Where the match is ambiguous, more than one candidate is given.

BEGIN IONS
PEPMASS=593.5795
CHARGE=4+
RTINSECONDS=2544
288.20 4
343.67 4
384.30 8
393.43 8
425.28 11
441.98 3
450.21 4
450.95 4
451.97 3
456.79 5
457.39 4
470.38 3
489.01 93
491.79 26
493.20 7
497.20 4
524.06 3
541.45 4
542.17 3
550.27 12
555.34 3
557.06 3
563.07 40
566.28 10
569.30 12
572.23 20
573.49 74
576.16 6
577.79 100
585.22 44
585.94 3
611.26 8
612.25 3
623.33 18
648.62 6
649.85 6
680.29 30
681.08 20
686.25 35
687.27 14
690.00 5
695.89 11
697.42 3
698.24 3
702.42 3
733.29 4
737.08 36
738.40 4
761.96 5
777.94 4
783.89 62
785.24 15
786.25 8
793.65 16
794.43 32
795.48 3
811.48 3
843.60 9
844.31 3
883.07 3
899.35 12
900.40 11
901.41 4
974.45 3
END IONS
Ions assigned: 288.20: y2, 425.28: y3, 489.01: b4(2+), 566.28: b6(2+), 572.23: y4, 585.22: y13(3+), 623.33: b7(2+), 680.29: b8(2+), 686.25: y5, 687.27: y5 M+1, 698.24: y12(2+), 737.08: b9(2+), 785.24: y6, 786.25: y6 M+1, 794.43: b10(2+), 843.60: b11(2+), 899.35: y7
Top hit: (+229.16)-M(+15.99)ELK(+229.16)PGDNLNVNFHLR - very high
PTMs: a TMT 6/10/11-plex tag on the N-terminus, oxidation on M1 and a TMT 6/10/11-plex tag on K4
Molecular formula: C99[13C]8H173N27[15N]2O29S
Theoretical neutral mass: 2370.2884 Da
Mass error: +0.2 ppm
Source protein: Complement C3 (C3, P01027)
Protein positions: 463-478
Taxon: Mus musculus
Residues whose order the peaks leave open: M1-L3, P5-G6, L15-R16

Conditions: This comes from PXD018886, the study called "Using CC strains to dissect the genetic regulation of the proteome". The sample under study is from Mus musculus. The enzyme used for digestion was trypsin. Instrument used: Orbitrap Fusion Lumos. Fragmentation used: CID. Fragments were measured at unit resolution, so match them within 0.5 m/z.